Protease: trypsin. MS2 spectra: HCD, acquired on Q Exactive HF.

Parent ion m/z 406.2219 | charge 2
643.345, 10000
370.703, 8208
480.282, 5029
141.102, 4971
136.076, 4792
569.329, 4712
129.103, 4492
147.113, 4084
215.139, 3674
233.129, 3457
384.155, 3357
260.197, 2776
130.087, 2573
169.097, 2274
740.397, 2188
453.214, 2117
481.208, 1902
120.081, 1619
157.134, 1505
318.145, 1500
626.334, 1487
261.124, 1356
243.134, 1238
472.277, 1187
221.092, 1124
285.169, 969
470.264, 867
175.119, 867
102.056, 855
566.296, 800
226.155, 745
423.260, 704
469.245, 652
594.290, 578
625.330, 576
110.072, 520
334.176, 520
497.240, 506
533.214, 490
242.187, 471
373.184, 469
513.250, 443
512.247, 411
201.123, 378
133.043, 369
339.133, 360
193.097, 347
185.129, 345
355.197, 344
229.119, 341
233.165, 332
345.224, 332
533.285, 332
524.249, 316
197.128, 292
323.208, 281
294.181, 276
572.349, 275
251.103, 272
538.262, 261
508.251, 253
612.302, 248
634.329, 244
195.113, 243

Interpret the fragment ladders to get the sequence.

The precursor appears at m/z 406.2219 with charge 2+; its neutral mass is 810.429 Da.

Series: y; read from: C-terminus; start: water plus a proton (19.018):
y1 147.113: +128.095 = K
y2 260.197: +113.084 = L/I
y3 423.260: +163.063 = Y
y4 480.282: +57.022 = G
y5 643.345: +163.063 = Y
y6 740.397: +97.052 = P
Delta mass, final y ion to intact peptide (MH+): 71.04 = A

It matches APYGYLK, which is 810.428 Da by calculation. These steps cannot tell L from I.

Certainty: 99%
Marked peaks: 129.103 y1-H2O, 130.087 y1-NH3, 136.076 imm(Y), 141.102 a2, 147.113 y1, 169.097 b2, 193.097 int. YG-CO, 221.092 int. YG, 233.129 int. PY-CO, 242.187 y2-H2O, 260.197 y2, 261.124 int. PY, 318.145 int. PYG, 334.176 int. GYL, 370.703 y6^2+, 384.155 int. YGY, 423.260 y3, 480.282 y4, 481.208 int. PYGY, 497.240 int. YGYL, 594.290 int. PYGYL, 643.345 y5, 740.397 y6